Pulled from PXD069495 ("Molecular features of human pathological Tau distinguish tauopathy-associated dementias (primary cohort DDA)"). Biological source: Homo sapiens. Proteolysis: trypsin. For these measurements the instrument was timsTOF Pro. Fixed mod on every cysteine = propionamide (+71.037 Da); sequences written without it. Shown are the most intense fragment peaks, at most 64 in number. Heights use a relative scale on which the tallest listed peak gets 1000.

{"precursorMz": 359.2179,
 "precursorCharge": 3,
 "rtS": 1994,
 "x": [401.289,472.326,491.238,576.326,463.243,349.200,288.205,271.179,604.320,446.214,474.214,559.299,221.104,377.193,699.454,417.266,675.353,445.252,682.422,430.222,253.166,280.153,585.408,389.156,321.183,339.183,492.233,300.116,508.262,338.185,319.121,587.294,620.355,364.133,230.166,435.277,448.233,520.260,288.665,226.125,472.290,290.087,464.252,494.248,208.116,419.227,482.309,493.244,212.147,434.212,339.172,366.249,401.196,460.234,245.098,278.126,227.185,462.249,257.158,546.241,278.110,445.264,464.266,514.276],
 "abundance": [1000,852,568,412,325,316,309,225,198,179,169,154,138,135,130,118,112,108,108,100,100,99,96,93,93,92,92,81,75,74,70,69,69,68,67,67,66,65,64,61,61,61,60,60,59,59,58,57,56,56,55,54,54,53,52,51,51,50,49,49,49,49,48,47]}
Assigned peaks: 288.205: y2 +LR | 401.289: y3 +L | 472.326: y4 +A | 585.408: y5 +I | 699.454: y6 +N | 377.193: b4 | 491.238: b5 +N | 604.320: b6 +I | 675.353: b7 +A | 338.185: b7^2 | 271.179: y2-17 | 682.422: y6-17 | 474.214: b5-17 | 587.294: b6-17 | 349.200: a4 | 463.243: a5 | 576.326: a6 | 221.104: internal-T[Dehydrated]H | 448.233: internal-T[Dehydrated]HNI
Assignment: GVT[Dehydrated]HNIALLR [fairly confident, 85%]
Backbone bonds with an ion: 5 of 9
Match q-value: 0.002
Protein: Propionyl-CoA carboxylase alpha chain, mitochondrial (PCCA, P05165)
Taxon: Homo sapiens
Neutral mass: 1074.632 Da
Stretches of unproven order: G1-H4, L9-R10